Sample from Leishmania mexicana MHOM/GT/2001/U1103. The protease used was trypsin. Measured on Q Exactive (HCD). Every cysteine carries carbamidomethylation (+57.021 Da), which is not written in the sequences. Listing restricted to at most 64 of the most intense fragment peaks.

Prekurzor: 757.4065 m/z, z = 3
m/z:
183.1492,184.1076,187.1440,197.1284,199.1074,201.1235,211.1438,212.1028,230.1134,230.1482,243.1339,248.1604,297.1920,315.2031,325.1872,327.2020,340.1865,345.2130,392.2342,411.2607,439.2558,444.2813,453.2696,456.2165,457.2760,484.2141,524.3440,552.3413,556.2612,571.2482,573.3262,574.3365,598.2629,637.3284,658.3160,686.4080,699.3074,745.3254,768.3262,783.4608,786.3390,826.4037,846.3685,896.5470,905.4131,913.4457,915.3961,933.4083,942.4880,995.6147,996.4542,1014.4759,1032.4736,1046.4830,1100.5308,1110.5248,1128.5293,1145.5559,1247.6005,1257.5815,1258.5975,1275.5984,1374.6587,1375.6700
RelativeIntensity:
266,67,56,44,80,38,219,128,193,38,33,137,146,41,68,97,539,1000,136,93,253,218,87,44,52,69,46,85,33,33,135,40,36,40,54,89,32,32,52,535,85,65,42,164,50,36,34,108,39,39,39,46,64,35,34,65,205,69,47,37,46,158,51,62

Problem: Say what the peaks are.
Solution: {"183.1492": "int(LP-CO)", "197.1284": "int(VP)", "199.1074": "int(PT)", "201.1235": "int(LS)", "211.1438": "int(LP)", "212.1028": "b3-H2O", "230.1134": "b3", "230.1482": "y2-H2O", "243.1339": "int(IE)", "248.1604": "y2", "325.1872": "b4-H2O", "327.2020": "y3-H2O", "340.1865": "int(PIE)", "345.2130": "y3", "392.2342": "y7++", "439.2558": "int(PIEV)", "444.2813": "y4", "453.2696": "int(LPIE)", "573.3262": "y5", "686.4080": "y6", "783.4608": "y7", "826.4037": "b9", "896.5470": "y8", "913.4457": "b10", "995.6147": "y9", "1014.4759": "b11", "1100.5308": "a12", "1110.5248": "b12-H2O", "1128.5293": "b12", "1247.6005": "a13", "1257.5815": "b13-H2O", "1275.5984": "b13", "1374.6587": "b14", "1375.6700": "b14 isotope"}

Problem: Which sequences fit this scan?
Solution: {"AGTLSTTGHSTNFVLPIEVPTK": "confident, 99%"}

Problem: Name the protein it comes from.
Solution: Dynein heavy chain (LMXM_28_0610, E9AZM2), residues 4191 to 4212.

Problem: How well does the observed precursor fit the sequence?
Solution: Calc. m/z 757.4057, error +1.0 ppm.

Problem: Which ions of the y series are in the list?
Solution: y2, y3, y4, y5, y6, y7, y8 and y9.

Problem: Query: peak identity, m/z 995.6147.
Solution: You are looking at y9 at m/z 995.6147, which corresponds to the last 9 residues (VLPIEVPTK), charge 1+.